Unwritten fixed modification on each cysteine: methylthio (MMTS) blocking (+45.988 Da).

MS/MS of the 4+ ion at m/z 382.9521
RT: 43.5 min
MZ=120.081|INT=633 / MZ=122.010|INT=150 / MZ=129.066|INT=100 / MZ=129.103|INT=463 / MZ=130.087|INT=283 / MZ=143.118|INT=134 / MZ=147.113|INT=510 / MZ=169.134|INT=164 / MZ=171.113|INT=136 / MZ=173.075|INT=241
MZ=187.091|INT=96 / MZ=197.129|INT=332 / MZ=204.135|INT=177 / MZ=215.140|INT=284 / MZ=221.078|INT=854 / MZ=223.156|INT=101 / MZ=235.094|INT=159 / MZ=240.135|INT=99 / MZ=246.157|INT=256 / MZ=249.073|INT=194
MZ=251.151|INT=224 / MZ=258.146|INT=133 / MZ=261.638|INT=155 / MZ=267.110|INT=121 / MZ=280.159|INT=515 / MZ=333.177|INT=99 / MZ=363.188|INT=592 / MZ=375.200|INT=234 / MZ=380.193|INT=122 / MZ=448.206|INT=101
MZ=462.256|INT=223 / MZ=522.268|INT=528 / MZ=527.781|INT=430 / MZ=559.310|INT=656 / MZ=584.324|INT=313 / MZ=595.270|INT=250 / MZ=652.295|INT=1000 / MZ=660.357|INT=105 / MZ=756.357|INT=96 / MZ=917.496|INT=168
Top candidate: LCVLHEKTPVSEK - firm, 99%
Explained intensity: 41%
Protein's organism: Bos taurus
Observed mass: 1527.779 Da
Ions assigned: 129.103 [y1-H2O] | 130.087 [y1-NH3] | 147.113 [y1] | 235.094 [a2] | 258.146 [y2-H2O] | 280.159 [y5++] | 363.188 [y3] | 380.193 [internal LHE] | 462.256 [y4] | 527.781 [y9++] | 559.310 [y5] | 584.324 [y10++] | 660.357 [y6] | 917.496 [y8]

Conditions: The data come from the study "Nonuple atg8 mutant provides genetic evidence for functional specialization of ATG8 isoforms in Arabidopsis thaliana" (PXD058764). Sample from Arabidopsis thaliana. Sample details: strain: Col-0; material: seedlings, 7-day-old; extract: streptavidin pull-down of biotinylated proteins, on-bead trypsin digest. The enzyme used for digestion was trypsin. Note that the data were acquired on Orbitrap Exploris 480 with HCD fragmentation.